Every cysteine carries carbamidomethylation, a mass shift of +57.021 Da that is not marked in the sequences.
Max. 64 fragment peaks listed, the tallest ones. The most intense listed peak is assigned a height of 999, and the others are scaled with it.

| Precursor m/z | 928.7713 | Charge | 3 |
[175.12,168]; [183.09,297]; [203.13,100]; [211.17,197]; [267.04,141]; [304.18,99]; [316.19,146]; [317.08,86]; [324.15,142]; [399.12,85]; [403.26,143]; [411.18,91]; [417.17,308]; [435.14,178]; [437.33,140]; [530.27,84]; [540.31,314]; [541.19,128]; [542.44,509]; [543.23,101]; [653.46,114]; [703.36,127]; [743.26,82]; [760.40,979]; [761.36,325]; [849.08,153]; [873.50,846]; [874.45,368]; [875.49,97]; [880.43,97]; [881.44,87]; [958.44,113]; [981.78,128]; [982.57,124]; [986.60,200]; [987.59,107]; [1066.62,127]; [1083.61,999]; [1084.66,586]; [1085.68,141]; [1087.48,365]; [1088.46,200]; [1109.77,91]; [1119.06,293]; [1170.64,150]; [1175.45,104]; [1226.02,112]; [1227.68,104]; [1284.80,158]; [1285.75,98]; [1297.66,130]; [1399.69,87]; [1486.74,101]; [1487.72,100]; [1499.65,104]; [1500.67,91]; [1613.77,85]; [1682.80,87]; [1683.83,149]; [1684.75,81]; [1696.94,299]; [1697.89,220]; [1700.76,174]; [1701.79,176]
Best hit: DSMTISWHEPLSDGGSPILGYHVER picked at isotope +1
Assignment confidence: 0.35
Close rivals: anything else, 0.65
Measured neutral mass: 2783.292 Da (M+1 peak)
Matched peaks: 175.12 is y_1 | 304.18 is y_2 | 403.26 is y_3 | 540.31 is y_4 | 703.36 is y_5 | 760.40 is y_6 | 873.50 is y_7 | 437.33 is y_7 2+ | 986.60 is y_8 | 1083.61 is y_9 | 542.44 is y_9 2+ | 1170.64 is y_10 | 1227.68 is y_11 | 1284.80 is y_12 | 1399.69 is y_13 | 1486.74 is y_14 | 1696.94 is y_16 | 849.08 is y_16 2+ | 1175.45 is y_21 2+ | 1226.02 is y_22 2+ | 203.13 is b_2 | 435.14 is b_4 | 411.18 is b_7 2+ | 958.44 is b_8 | 1087.48 is b_9 | 1297.66 is b_11 | 1499.65 is b_13 | 1613.77 is b_15 | 1700.76 is b_16 | 1109.77 is y_20-H2O 2+ | 316.19 is b_3-H2O | 417.17 is b_4-H2O | 530.27 is b_5-H2O | 541.19 is y_4 13C | 761.36 is y_6 13C | 874.45 is y_7 13C | 987.59 is y_8 13C | 1084.66 is y_9 13C | 1088.46 is b_9 13C | 1285.75 is y_12 13C | 1487.72 is y_14 13C | 1500.67 is b_13 13C | 1697.89 is y_16 13C | 1701.79 is b_16 13C

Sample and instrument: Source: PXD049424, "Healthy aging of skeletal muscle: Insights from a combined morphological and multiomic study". Organism of origin: Homo sapiens. Experimental condition: material: skeletal muscle biopsy; clinical group: healthy (no neuromuscular disorder); extract: whole tissue protein lysate, tryptic digest. The proteins were cleaved with trypsin. Instrument = Orbitrap Fusion Lumos; fragmentation = HCD. Fragments were measured at unit resolution, so match them within 0.5 m/z.